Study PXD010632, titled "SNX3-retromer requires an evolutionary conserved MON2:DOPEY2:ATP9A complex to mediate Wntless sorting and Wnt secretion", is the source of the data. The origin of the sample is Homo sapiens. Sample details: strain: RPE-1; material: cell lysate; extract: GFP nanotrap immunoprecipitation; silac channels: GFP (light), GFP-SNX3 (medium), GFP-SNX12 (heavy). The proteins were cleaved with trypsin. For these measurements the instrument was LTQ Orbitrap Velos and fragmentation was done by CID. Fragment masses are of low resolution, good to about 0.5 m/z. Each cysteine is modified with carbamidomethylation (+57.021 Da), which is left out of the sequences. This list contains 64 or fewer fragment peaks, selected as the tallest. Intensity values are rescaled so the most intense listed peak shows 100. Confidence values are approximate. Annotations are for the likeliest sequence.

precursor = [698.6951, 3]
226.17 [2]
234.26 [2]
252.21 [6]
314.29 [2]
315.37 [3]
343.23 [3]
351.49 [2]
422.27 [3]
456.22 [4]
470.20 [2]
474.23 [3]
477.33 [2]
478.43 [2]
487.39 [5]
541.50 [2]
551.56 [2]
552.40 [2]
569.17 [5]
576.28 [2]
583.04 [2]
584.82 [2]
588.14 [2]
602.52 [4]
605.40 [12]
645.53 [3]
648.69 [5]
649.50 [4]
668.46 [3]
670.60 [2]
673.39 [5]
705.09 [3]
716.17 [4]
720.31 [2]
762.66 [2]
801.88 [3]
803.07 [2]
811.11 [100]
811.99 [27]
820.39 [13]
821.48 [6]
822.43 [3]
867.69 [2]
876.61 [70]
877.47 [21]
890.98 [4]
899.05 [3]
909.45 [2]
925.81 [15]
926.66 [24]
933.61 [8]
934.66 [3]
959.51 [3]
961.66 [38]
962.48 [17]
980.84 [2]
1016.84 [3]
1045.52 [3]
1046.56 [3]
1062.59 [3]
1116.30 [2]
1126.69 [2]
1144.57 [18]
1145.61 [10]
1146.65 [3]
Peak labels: 314.29 (y2), 705.09 (y12++), 762.66 (y13++), 811.11 (y14++), 876.61 (y15++), 925.81 (y16++), 961.66 (y17++), 343.23 (b4), 474.23 (b5), 890.98 (b17++), 226.17 (b3-H2O), 456.22 (b5-H2O)
Ranked matches:
1) ATAVMPDGQFK[+4.0251]DISLSDYK[+4.0251], probability 99%
Precursor error: +2.1 ppm
Backbone bonds with an ion: 7 of 18
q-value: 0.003
Protein: Peroxiredoxin-1 (PRDX1, Q06830)
Location: 17-35
Organism: Homo sapiens
Precursor neutral mass: 2093.063 Da
Order not fixed by the main ion series: A1-T2, G8-D17, Y18-K19